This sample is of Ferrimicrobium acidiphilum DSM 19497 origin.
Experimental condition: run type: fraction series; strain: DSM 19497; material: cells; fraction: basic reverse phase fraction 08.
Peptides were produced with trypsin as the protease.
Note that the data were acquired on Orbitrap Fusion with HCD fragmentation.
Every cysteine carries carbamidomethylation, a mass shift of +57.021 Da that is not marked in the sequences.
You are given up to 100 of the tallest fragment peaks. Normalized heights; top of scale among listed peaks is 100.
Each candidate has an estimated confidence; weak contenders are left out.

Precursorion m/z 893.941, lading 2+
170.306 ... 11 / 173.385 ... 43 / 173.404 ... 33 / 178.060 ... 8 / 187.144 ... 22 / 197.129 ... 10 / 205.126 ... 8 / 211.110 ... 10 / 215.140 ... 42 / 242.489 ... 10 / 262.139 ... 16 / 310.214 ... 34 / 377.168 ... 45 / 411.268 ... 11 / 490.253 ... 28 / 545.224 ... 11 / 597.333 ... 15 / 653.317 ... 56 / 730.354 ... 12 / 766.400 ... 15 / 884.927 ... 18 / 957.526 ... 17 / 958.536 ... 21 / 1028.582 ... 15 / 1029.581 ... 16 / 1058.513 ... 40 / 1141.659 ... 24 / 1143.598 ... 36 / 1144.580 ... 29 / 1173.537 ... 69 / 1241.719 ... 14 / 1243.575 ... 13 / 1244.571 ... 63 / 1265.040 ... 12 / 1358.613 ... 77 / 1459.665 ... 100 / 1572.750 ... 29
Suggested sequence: LTITNADYQ(+0.98)IYLN(+0.98)DK
Conf.: probable
Other candidates: none close
Mods: deamidation on Q9 and deamidation on N13
Molecular formula: C80H123N17O29
Calculated monoisotopic mass: 1785.8673 Da
Explained intensity: 64%
Cleavages seen: 11 of 14
Protein: D-alanyl-D-alanine carboxypeptidase (FEAC_08450, A0A0D8FWD0)
Position in protein: 130-144
Residues whose order the peaks leave open: L1-T2, Y8-Q9, D14-K15
Interpreted peaks:
| m/z | ion |
|---|---|
| 1459.665 | y12 |
| 1358.613 | y11 |
| 1173.537 | y9 |
| 1244.571 | y10 |
| 653.317 | y5 |
| 377.168 | y3 |
| 215.140 | b2 |
| 1058.513 | y8 |
| 310.214 | b3-H2O |
| 1572.750 | y13 |
| 490.253 | y4 |
| 187.144 | a2 |
| 262.139 | y2 |
| 597.333 | b6-NH3 |
| 766.400 | y6 |
| 197.129 | b2-H2O |